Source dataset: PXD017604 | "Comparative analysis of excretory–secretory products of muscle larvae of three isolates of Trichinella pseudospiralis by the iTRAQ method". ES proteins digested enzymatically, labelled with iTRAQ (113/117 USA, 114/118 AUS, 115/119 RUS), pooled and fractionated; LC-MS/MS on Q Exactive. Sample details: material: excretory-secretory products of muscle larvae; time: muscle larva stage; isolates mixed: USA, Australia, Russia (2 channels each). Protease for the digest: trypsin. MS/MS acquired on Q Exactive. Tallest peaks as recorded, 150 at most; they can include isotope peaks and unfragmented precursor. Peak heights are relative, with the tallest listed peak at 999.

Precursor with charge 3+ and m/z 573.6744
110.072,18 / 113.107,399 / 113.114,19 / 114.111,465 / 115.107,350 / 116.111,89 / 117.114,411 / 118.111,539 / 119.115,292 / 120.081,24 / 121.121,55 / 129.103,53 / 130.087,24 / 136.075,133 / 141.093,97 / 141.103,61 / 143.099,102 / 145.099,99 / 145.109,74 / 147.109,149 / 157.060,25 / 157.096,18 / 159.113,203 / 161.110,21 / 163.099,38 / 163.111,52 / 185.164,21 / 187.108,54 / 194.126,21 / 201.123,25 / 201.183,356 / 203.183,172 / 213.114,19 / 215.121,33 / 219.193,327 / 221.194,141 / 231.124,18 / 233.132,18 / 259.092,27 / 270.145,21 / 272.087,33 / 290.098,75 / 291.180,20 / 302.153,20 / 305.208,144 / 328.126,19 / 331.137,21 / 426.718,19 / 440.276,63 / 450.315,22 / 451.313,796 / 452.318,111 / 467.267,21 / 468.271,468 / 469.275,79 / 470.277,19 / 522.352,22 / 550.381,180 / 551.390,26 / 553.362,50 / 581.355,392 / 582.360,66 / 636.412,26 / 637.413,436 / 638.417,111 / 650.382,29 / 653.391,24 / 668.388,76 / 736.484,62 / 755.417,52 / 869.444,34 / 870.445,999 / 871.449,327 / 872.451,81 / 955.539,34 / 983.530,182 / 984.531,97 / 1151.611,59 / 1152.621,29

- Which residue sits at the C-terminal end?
  K, that is, lysine.

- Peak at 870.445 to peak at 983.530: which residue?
  Gap of 113.085 observed, consistent with residue mass 113.084 for leucine or isoleucine (L/I).

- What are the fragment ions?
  [(451.313, "y1 +K[iTRAQ8plex]"), (550.381, "y2 +V"), (637.413, "y3 +S"), (736.484, "y4 +V"), (468.271, "b1 +[iTRAQ8plex]-Y"), (581.355, "b2 +L"), (668.388, "b3 +S"), (755.417, "b4 +S"), (870.445, "b5 +D"), (983.530, "b6 +L"), (650.382, "b3-H2O"), (1151.611, "b8-H2O"), (440.276, "a1"), (553.362, "a2"), (159.113, "internal VS-CO"), (187.108, "internal VS"), (201.123, "internal LS"), (272.087, "internal SSD-H2O"), (290.098, "internal SSD"), (136.075, "immonium Y"), (305.208, "intact tag"), (113.107, "reporter ion"), (113.114, "reporter ion"), (114.111, "reporter ion"), (115.107, "reporter ion"), (116.111, "reporter ion"), (117.114, "reporter ion"), (118.111, "reporter ion"), (119.115, "reporter ion"), (121.121, "reporter ion"), (452.318, "y1 M+1"), (469.275, "b1 M+1"), (470.277, "b1 M+2"), (582.360, "b2 M+1"), (638.417, "y3 M+1"), (871.449, "b5 M+1"), (872.451, "b5 M+2"), (984.531, "b6 M+1"), (1152.621, "b8-H2O M+1")]

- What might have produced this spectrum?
  [iTRAQ8plex]-YLSSDLVSVK[iTRAQ8plex] - 99%